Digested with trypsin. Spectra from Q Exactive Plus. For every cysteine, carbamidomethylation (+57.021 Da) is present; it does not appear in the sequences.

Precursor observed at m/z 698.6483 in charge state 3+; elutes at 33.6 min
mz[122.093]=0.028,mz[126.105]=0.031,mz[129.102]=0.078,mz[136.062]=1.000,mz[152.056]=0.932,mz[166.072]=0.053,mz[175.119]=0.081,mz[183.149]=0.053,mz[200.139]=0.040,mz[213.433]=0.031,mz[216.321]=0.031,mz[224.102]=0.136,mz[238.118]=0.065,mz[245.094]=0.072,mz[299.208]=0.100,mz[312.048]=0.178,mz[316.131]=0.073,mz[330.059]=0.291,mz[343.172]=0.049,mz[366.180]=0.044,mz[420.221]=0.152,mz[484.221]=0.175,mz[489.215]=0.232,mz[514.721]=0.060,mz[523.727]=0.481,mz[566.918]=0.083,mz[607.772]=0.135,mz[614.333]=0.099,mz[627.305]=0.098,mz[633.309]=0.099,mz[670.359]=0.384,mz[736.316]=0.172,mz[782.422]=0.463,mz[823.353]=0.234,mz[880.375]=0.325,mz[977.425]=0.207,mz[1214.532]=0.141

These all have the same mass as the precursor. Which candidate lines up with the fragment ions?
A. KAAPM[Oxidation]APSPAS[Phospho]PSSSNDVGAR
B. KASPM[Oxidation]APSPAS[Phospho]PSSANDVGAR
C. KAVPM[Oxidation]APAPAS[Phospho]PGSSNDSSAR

Select C (KAVPM[Oxidation]APAPAS[Phospho]PGSSNDSSAR). Matched b and y ions: 2 for A, 2 for B and 11 for C.

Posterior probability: 0.99
Annotation:
| m/z | ion |
|---|---|
| 175.12 | y1 |
| 200.14 | b2 |
| 245.09 | internal PM[Oxidation] |
| 299.21 | b3 |
| 316.13 | internal PM[Oxidation]A |
| 420.22 | y4 |
| 484.22 | internal PM[Oxidation]APA |
| 489.22 | y10(2+) |
| 523.73 | y11-H3PO4(2+) |
| 607.77 | y13-H3PO4(2+) |
| 614.33 | b6 |
| 736.32 | y7 |
| 782.42 | b8 |
| 823.35 | y8 |
| 880.38 | y9 |
| 977.43 | y10 |
| 1214.53 | y13-H3PO4 |